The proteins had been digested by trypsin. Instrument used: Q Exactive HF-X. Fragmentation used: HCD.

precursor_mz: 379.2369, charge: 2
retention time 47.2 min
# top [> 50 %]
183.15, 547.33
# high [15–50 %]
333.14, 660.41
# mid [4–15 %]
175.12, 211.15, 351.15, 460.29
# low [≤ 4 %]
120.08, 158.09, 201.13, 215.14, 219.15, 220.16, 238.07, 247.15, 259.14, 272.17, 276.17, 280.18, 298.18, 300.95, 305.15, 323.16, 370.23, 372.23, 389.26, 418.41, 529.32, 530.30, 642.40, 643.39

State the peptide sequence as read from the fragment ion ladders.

At charge 2+, a precursor m/z of 379.2369 gives a neutral mass of 756.459 Da.

In the y series, reading runs from the C-terminus and begins at water plus a proton (19.018):
y1 175.12: +156.10 = R
y2 276.17: +101.05 = T
y3 389.26: +113.09 = L/I
y4 460.29: +71.03 = A
y5 547.33: +87.04 = S
y6 660.41: +113.08 = L/I
From the last y ion to the whole peptide (MH+): 97.06 = P

b ions, from the N-terminus, starting at a proton (1.007):
b2 211.15: +210.14 = a gap consistent with L/I + P
b3 298.18: +87.03 = S

The spectrum is assigned to PISALTR, calculated mass 756.449 Da. These steps cannot tell L from I.

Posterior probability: 99%
Peak assignments: 158.09: y1-NH3+; 175.12: y1+; 183.15: a2+; 201.13: IS internal; 211.15: b2+; 215.14: LT internal; 259.14: y2-NH3+; 272.17: ISA internal; 276.17: y2+; 298.18: b3+; 370.23: precursor-H2O++; 372.23: y3-NH3+; 389.26: y3+; 460.29: y4+; 529.32: y5-H2O+; 530.30: y5-NH3+; 547.33: y5+; 642.40: y6-H2O+; 643.39: y6-NH3+; 660.41: y6+